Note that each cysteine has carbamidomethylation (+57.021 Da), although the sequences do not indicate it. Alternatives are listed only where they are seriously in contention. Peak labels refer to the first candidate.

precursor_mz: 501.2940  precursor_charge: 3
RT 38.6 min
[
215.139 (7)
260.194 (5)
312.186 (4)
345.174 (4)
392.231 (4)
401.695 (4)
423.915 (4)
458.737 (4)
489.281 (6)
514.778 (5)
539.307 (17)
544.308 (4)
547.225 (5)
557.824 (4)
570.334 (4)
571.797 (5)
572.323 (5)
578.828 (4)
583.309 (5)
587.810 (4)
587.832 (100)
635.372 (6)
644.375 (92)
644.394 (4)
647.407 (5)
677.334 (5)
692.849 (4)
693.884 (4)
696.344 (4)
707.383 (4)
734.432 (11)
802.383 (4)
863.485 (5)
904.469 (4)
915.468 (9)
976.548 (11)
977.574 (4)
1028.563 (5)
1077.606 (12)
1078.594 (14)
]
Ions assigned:
| m/z | ion |
|---|---|
| 260.194 | y2+ |
| 734.432 | y6+ |
| 1077.606 | y9+ |
| 539.307 | y9++ |
| 587.832 | y10++ |
| 644.375 | y11++ |
| 215.139 | b2+ |
| 578.828 | y10-H2O++ |
| 635.372 | y11-H2O++ |
Likeliest peptide: TILPTLESHHIIK 99%
PTMs: none | Precursor mass error: -4.2 ppm | Intensity explained: 62% | Bonds covered: 5 of 12 | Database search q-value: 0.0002 | Protein: Ribonuclease FAU-1 (NEF87_004668, A0ABY6HXX9) | Location: 292-304 | Protein's organism: Candidatus Lokiarchaeum | Observed mass: 1500.860 Da | Residues the ladder does not order: T1-I2, T5-E7, S8-I11, I12-K13

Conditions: Sample: Candidatus Lokiarchaeum ossiferum. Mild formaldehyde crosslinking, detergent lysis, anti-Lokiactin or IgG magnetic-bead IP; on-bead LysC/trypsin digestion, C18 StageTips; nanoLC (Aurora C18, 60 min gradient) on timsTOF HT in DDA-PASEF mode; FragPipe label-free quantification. Sample details: material: formaldehyde-crosslinked cell lysate; treatment: anti-Lokiactin antibody pull-down; extract: immunoprecipitation, on-bead digest. Digestion of the proteins employed trypsin. The experiment used timsTOF HT as its mass spectrometer.